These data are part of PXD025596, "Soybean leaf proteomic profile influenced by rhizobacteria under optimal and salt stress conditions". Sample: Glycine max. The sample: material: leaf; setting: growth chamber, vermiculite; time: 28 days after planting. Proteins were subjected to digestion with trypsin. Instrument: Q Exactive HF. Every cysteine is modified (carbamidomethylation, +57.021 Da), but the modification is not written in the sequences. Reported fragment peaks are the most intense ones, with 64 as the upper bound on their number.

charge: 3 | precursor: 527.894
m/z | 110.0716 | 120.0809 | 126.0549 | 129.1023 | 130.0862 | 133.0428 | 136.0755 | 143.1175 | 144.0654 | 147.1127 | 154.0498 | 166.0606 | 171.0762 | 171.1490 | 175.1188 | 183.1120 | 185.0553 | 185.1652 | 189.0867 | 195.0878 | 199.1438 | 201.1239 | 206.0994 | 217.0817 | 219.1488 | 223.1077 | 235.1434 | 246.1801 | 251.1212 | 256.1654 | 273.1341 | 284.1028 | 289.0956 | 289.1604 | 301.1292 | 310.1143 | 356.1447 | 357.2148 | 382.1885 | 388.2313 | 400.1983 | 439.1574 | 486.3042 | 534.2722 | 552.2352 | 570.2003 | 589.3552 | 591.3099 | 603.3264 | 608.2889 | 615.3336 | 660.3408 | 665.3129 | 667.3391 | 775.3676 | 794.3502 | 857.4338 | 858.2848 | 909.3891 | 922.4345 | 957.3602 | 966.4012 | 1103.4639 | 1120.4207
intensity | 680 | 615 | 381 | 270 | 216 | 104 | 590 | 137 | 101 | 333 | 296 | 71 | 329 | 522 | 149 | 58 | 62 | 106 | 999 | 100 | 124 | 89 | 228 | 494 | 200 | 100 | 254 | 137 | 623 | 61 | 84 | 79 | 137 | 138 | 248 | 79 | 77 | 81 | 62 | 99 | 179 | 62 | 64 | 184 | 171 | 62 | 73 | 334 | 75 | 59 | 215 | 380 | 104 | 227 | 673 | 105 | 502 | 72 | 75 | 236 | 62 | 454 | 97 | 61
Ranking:
  SEVYHGDEMCQVK - very strong, 99%
Modified residues: only the fixed ones | Molecular formula: C65H100N18O24S2 | Theoretical neutral mass: 1580.6599 Da | Cleavages seen: 9 of 12 | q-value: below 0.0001 | Measured neutral mass: 1580.660 Da | Residues the ladder does not order: S1-E2, V3-Y4, C10-Q11
Annotated peaks:
y1 147.1127
y2 246.1801
y4 534.2722
y5 665.3129
y6 794.3502
y7 909.3891
y8 966.4012
y9 1103.4639
y9^2+ 552.2352
b2 217.0817
y1-18 129.1023
y1-17 130.0862
y3-17 357.2148
a2 189.0867
internal HGD 310.1143
internal VYH 400.1983
internal HGDE 439.1574
imm(H) 110.0716
imm(C(cam)) 133.0428
imm(Y) 136.0755
Probably co-isolated: MFDGSQVGGR, charge 2, m/z 527.24; its peaks: y1 175.1188, y3 289.1604, y4 388.2313, y7 660.3408, y8 775.3676, y9 922.4345